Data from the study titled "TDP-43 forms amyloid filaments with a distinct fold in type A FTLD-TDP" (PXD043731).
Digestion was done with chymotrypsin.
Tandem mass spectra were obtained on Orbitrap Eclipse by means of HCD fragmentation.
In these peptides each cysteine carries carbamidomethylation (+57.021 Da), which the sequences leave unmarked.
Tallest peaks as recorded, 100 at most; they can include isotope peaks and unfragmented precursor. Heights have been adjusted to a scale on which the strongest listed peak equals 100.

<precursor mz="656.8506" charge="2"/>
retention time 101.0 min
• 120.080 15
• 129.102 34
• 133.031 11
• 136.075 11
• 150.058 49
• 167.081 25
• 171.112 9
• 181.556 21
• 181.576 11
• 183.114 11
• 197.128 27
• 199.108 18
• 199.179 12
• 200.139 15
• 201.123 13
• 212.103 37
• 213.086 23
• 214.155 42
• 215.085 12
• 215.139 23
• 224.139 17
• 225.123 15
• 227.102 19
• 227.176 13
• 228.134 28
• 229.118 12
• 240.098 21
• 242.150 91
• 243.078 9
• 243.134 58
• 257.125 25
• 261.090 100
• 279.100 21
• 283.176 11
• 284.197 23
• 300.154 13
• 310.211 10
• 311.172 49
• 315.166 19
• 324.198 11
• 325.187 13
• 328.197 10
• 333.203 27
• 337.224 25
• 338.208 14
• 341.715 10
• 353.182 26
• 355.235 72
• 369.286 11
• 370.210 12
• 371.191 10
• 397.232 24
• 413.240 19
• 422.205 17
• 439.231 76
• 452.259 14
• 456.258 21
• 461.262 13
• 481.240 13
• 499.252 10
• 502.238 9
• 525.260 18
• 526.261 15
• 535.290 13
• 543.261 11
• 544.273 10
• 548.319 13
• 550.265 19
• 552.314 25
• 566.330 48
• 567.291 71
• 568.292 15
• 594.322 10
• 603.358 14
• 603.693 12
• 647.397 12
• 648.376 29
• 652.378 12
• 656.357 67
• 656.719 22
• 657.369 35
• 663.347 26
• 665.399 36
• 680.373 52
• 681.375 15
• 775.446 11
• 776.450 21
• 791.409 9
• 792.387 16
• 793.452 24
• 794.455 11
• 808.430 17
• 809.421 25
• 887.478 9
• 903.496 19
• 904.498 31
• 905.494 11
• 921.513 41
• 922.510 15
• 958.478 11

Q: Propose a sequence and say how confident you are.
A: QLIPNVQQLEM [firm, 99%]

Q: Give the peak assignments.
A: 150.058 y1; 214.155 a2; 224.139 b2-H2O; 225.123 b2-NH3; 242.150 b2; 261.090 y2-H2O; 279.100 y2; 311.172 internal-PNV; 325.187 internal-IPN; 337.224 b3-H2O; 338.208 b3-NH3; 353.182 internal-QLE-H2O; 355.235 b3; 370.210 internal-QQL; 371.191 internal-QLE; 439.231 internal-PNVQ; 499.252 internal-QQLE; 502.238 y4-H2O; 548.319 b5-H2O; 566.330 b5; 567.291 internal-PNVQQ; 568.292 internal-PNVQQ 13C; 647.397 b6-H2O; 648.376 b6-NH3; 665.399 b6; 680.373 internal-PNVQQL; 681.375 internal-PNVQQL 13C; 775.446 b7-H2O; 793.452 b7; 794.455 b7 13C; 903.496 b8-H2O; 904.498 b8-NH3; 905.494 b8-NH3 13C; 921.513 b8; 922.510 b8 13C; 958.478 y8

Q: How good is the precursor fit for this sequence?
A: With a calculated m/z of 656.8501, the error comes to +0.7 ppm.

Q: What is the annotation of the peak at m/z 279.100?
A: m/z 279.100 corresponds to y2, i.e. the last 2 residues (EM), charge 1+.

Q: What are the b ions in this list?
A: b2, b3, b5, b6, b7 and b8.